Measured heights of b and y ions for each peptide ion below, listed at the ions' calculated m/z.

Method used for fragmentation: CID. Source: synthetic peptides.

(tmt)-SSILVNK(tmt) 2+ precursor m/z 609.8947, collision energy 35
	(317.2022, 210) b1+
	(376.2757, 450) y1+
	(404.2343, 430) b2+
	(490.3187, 849) y2+
	(517.3184, 659) b3+
	(589.3871, 839) y3+
	(630.4024, 799) b4+
	(702.4711, 999) y4+
	(729.4708, 589) b5+
	(815.5552, 300) y5+
	(843.5137, 220) b6+
	(902.5872, 340) y6+

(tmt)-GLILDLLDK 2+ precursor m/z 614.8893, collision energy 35
	(244.6576, 30) y4++
	(262.1397, 280) y2+
	(287.1917, 30) b1+
	(375.2238, 80) y3+
	(400.2757, 60) b2+
	(471.7971, 10) y8++
	(488.3079, 539) y4+
	(513.3598, 150) b3+
	(603.3348, 30) y5+
	(626.4438, 90) b4+
	(716.4189, 40) y6+
	(741.4708, 999) b5+
	(829.5029, 20) y7+
	(854.5549, 420) b6+
	(967.6389, 360) b7+
	(1082.6659, 390) b8+

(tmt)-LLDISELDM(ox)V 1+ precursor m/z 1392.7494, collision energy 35
	(456.3383, 30) b2+
	(571.3653, 290) b3+
	(684.4493, 180) b4+
	(771.4814, 110) b5+
	(900.5240, 310) b6+
	(1013.6080, 380) b7+
	(1050.5023, 20) y9+
	(1128.6350, 999) b8+
	(1275.6704, 260) b9+

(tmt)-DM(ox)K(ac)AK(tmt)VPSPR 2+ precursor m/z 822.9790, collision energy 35
	(272.1717, 60) y2+
	(345.1971, 160) b1+
	(359.2037, 30) y3+
	(456.2565, 380) y4+
	(456.7950, 60) y6++
	(492.2325, 40) b2+
	(545.8202, 20) b5++
	(555.3250, 180) y5+
	(577.3664, 40) y8++
	(595.3544, 60) b6++
	(650.8841, 999) y9++
	(662.3381, 40) b3+
	(687.3968, 50) b8++
	(733.3752, 120) b4+
	(735.9232, 70) b9++
	(912.5828, 130) y6+
	(983.6199, 110) y7+
	(1090.6331, 100) b5+
	(1153.7255, 100) y8+
	(1189.7015, 230) b6+
	(1286.7543, 20) b7+
	(1300.7609, 120) y9+
	(1373.7863, 30) b8+
	(1470.8391, 20) b9+

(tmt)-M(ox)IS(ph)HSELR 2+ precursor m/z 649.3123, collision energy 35
	(288.2030, 929) y2+
	(321.1719, 30) y5++
	(377.2056, 140) b1+
	(397.6771, 20) b4++
	(417.2456, 110) y3+
	(441.1931, 20) b5++
	(461.2131, 80) y7++
	(490.2897, 170) b2+
	(504.2776, 210) y4+
	(505.7144, 120) b6++
	(562.2565, 140) b7++
	(641.3365, 999) y5+
	(657.2880, 20) b3+
	(794.3469, 40) b4+
	(808.3349, 130) y6+
	(881.3790, 50) b5+
	(921.4189, 90) y7+
	(1010.4216, 360) b6+
	(1123.5056, 140) b7+

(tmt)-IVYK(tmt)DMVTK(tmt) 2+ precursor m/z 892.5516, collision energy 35
	(343.2543, 200) b1+
	(376.2757, 260) y1+
	(442.3227, 150) b2+
	(477.3234, 260) y2+
	(481.8256, 20) b4++
	(539.3391, 230) b5++
	(576.3918, 80) y3+
	(590.3622, 60) y6++
	(604.8593, 50) b6++
	(605.3860, 80) b3+
	(654.3935, 60) b7++
	(671.8939, 220) y7++
	(704.9174, 110) b8++
	(707.4323, 959) y4+
	(721.4281, 470) y8++
	(822.4592, 230) y5+
	(962.6439, 140) b4+
	(1077.6709, 999) b5+
	(1179.7172, 160) y6+
	(1208.7113, 160) b6+
	(1307.7798, 260) b7+
	(1342.7805, 240) y7+
	(1408.8274, 160) b8+
	(1441.8489, 380) y8+

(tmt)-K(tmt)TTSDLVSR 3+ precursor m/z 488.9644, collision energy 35
	(175.1190, 140) y1+
	(262.1510, 20) y2+
	(294.2177, 70) b1++
	(344.7415, 90) b2++
	(361.2194, 20) y3+
	(389.2087, 20) y7++
	(395.2654, 70) b3++
	(438.7814, 70) b4++
	(439.7325, 20) y8++
	(474.3035, 999) y4+
	(496.2949, 959) b5++
	(552.8369, 490) b6++
	(587.4281, 20) b1+
	(589.3304, 50) y5+
	(602.3711, 270) b7++
	(645.8871, 250) b8++
	(676.3624, 60) y6+
	(777.4101, 40) y7+
	(878.4578, 40) y8+

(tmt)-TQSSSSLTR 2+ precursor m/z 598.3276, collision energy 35
	(175.1190, 222) y1+
	(238.6450, 22) y4++
	(276.1666, 89) y2+
	(331.2179, 377) b1+
	(369.1931, 22) y7++
	(389.2507, 111) y3+
	(433.2223, 533) y8++
	(459.2765, 444) b2+
	(476.2827, 244) y4+
	(546.3085, 577) b3+
	(563.3148, 533) y5+
	(633.3405, 400) b4+
	(650.3468, 422) y6+
	(720.3726, 444) b5+
	(737.3788, 621) y7+
	(807.4046, 888) b6+
	(865.4374, 843) y8+
	(920.4886, 910) b7+
	(1021.5363, 999) b8+

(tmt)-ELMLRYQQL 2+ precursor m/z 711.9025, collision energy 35
	(260.1605, 50) y2+
	(354.1954, 40) y5++
	(359.2128, 549) b1+
	(388.2191, 10) y3+
	(436.7649, 370) b5++
	(472.2969, 450) b2+
	(518.2966, 80) b6++
	(532.7997, 20) y8++
	(551.2824, 50) y4+
	(582.3259, 410) b7++
	(603.3373, 749) b3+
	(646.3552, 999) b8++
	(707.3835, 30) y5+
	(716.4214, 340) b4+
	(820.4676, 330) y6+
	(872.5225, 200) b5+
	(951.5081, 529) y7+
	(1035.5858, 100) b6+
	(1064.5922, 789) y8+
	(1163.6444, 180) b7+
	(1291.7030, 10) b8+

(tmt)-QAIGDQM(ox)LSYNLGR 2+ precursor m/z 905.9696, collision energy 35
	(358.2288, 200) b1+
	(429.2659, 200) b2+
	(542.3500, 300) b3+
	(714.3984, 999) b5+
	(842.4570, 100) b6+
	(1097.5408, 400) y9+
	(1269.5892, 200) y11+

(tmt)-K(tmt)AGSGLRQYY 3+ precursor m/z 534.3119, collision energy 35
	(182.0812, 102) y1+
	(294.2177, 102) b1++
	(329.7362, 82) b2++
	(345.1445, 143) y2+
	(358.2470, 82) b3++
	(371.6978, 20) y5++
	(400.2085, 61) y6++
	(401.7630, 122) b4++
	(430.2737, 265) b5++
	(443.7245, 41) y7++
	(473.2031, 999) y3+
	(486.8158, 408) b6++
	(507.7538, 20) y9++
	(564.8663, 204) b7++
	(587.4281, 41) b1+
	(629.3042, 245) y4+
	(710.4272, 306) b9++
	(715.4867, 82) b3+
	(799.4097, 61) y6+
	(886.4418, 41) y7+
	(943.4632, 61) y8+
	(1014.5003, 82) y9+

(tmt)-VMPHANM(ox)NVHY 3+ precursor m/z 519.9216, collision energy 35
	(182.0812, 47) y1+
	(319.1401, 109) y2+
	(329.2386, 31) b1+
	(347.6990, 281) b4++
	(383.2176, 156) b5++
	(397.1685, 31) y6++
	(418.2085, 31) y3+
	(432.6871, 62) y7++
	(440.2390, 78) b6++
	(460.2791, 999) b2+
	(501.2165, 31) y8++
	(513.7568, 203) b7++
	(532.2514, 16) y4+
	(557.3318, 62) b3+
	(570.7782, 203) b8++
	(620.3124, 796) b9++
	(679.2868, 109) y5+
	(688.8419, 125) b10++
	(694.3908, 62) b4+
	(793.3298, 94) y6+
	(864.3669, 125) y7+

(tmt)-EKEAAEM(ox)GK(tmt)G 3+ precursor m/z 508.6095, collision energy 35
	(308.6788, 44) b3++
	(319.1807, 289) y4++
	(344.1974, 78) b4++
	(359.2128, 44) b1+
	(379.7159, 100) b5++
	(383.7020, 411) y5++
	(419.2205, 233) y6++
	(433.2972, 155) y2+
	(444.2372, 278) b6++
	(454.7391, 167) y7++
	(487.3078, 866) b2+
	(490.3187, 999) y3+
	(517.7549, 155) b7++
	(519.2604, 33) y8++
	(546.2657, 55) b8++
	(583.3079, 11) y9++
	(616.3503, 55) b3+
	(637.3541, 244) y4+
	(687.3875, 144) b4+
	(758.4246, 178) b5+
	(766.3967, 89) y5+
	(837.4338, 33) y6+
	(887.4672, 89) b6+

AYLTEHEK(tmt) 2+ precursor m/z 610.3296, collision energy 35
	(235.1077, 80) b2+
	(348.1918, 70) b3+
	(358.1741, 10) b6++
	(376.2757, 450) y1+
	(386.2136, 50) y4++
	(422.6954, 20) b7++
	(436.7374, 509) y5++
	(449.2395, 70) b4+
	(493.2794, 380) y6++
	(505.3183, 609) y2+
	(574.8111, 200) y7++
	(578.2820, 999) b5+
	(642.3773, 819) y3+
	(715.3409, 150) b6+
	(771.4199, 240) y4+
	(844.3835, 190) b7+
	(872.4675, 270) y5+
	(985.5516, 40) y6+